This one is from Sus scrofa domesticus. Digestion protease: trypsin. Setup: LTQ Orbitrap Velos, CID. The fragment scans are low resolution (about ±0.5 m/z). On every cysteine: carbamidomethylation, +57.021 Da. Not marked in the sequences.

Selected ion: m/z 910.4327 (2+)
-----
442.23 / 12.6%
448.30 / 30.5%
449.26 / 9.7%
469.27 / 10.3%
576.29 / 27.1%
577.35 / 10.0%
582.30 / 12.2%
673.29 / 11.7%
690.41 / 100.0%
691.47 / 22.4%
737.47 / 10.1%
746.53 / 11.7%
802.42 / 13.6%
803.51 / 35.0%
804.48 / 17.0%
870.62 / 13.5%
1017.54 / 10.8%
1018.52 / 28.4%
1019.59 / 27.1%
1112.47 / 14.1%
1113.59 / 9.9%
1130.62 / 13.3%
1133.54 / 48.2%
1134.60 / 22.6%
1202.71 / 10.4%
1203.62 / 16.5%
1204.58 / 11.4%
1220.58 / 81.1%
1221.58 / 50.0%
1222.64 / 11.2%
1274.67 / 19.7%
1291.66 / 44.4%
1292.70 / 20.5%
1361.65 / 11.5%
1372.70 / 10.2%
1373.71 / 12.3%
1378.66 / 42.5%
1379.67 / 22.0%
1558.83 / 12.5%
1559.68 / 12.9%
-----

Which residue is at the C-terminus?
Arginine, i.e. R.

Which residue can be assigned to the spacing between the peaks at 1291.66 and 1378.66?
The gap equals 87.00 and corresponds to serine (S), which has a residue mass of 87.03.

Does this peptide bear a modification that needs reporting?
Modifications to report: none.

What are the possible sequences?
1. AAADLSASDNTLNQWSR, 0.99

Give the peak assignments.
{"448.30": "y3", "576.29": "y4", "690.41": "y5", "803.51": "y6", "1018.52": "y8", "1133.54": "y9", "1220.58": "y10", "1291.66": "y11", "1378.66": "y12", "746.53": "y13(2+)", "442.23": "b5", "802.42": "b9", "1017.54": "b11", "1130.62": "b12", "1372.70": "b14", "1558.83": "b15", "673.29": "y5-NH3", "1203.62": "y10-NH3", "1274.67": "y11-NH3", "1361.65": "y12-NH3", "737.47": "y13-H2O(2+)", "582.30": "b7-H2O", "449.26": "y3 M+1", "577.35": "y4 M+1", "691.47": "y5 M+1", "804.48": "y6 M+1", "1134.60": "y9 M+1", "1204.58": "y10-NH3 M+1", "1221.58": "y10 M+1", "1292.70": "y11 M+1", "1379.67": "y12 M+1", "1559.68": "b15 M+1"}

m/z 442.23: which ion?
m/z 442.23 is identified as b5, representing the first 5 residues (AAADL), charge 1+.

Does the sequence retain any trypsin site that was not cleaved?
No missed sites.

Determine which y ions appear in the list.
y3, y4, y5, y6, y8, y9, y10, y11, y12 and y13.

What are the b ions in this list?
b5, b9, b11, b12, b14 and b15.